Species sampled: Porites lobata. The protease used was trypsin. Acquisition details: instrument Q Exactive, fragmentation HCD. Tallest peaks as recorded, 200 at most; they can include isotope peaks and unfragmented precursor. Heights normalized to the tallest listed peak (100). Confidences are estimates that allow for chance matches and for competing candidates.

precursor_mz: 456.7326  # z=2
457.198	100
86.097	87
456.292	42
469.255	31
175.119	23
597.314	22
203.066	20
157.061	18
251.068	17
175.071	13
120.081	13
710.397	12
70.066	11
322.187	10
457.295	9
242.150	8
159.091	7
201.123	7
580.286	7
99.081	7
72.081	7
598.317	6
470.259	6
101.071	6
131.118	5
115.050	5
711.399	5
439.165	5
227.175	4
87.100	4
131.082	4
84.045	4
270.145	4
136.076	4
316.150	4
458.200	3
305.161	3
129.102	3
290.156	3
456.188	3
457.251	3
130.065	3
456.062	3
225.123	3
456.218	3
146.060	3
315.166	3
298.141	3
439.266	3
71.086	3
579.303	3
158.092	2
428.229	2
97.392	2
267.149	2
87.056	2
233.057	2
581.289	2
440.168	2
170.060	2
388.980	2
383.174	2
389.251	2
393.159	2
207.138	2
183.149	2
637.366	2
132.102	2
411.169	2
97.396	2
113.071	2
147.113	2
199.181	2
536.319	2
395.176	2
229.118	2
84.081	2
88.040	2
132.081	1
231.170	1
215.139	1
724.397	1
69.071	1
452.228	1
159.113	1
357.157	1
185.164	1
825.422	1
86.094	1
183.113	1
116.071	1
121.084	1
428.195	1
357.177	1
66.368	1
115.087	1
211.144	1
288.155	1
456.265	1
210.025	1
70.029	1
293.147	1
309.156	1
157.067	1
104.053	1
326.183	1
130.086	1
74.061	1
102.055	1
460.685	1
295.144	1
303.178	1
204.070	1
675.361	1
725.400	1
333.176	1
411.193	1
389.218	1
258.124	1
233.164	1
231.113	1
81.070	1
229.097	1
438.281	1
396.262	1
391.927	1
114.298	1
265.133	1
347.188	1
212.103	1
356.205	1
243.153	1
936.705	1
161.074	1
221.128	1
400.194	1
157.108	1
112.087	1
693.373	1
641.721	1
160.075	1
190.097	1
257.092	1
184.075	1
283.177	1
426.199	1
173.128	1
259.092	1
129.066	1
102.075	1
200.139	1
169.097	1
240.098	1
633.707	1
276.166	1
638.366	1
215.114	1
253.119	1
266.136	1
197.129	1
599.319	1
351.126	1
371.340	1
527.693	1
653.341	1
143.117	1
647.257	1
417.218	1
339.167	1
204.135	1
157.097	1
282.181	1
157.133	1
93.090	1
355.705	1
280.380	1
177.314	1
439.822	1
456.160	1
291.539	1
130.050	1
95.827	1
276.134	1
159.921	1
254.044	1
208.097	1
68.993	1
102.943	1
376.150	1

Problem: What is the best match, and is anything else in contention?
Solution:
* SLDQFFR (prob. 99%)

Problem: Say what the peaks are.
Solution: 175.119 -> y1, 322.187 -> y2, 469.255 -> y3, 597.314 -> y4, 825.422 -> y6, 201.123 -> b2, 316.150 -> b3, 157.108 -> y1-H2O, 158.092 -> y1-NH3, 305.161 -> y2-NH3, 452.228 -> y3-NH3, 579.303 -> y4-H2O, 580.286 -> y4-NH3, 183.113 -> b2-H2O, 298.141 -> b3-H2O, 426.199 -> b4-H2O, 173.128 -> a2, 288.155 -> a3, 229.118 -> int LD, 267.149 -> int FF-CO, 276.134 -> int QF, 295.144 -> int FF, 357.177 -> int LDQ, 84.045 -> Q-NH3 immonium, 86.097 -> L/I immonium, 88.040 -> D immonium, 101.071 -> Q immonium, 112.087 -> R-NH3 immonium, 120.081 -> F immonium, 87.100 -> L/I immonium iso1, 102.075 -> Q immonium iso1, 121.084 -> F immonium iso1, 470.259 -> y3 iso1, 581.289 -> y4-NH3 iso1, 598.317 -> y4 iso1, 599.319 -> y4 iso2
Another precursor seems to contribute: WSTFLTR (2+, m/z 455.74): 276.166 -> y2, 389.251 -> y3, 536.319 -> y4, 637.366 -> y5, 724.397 -> y6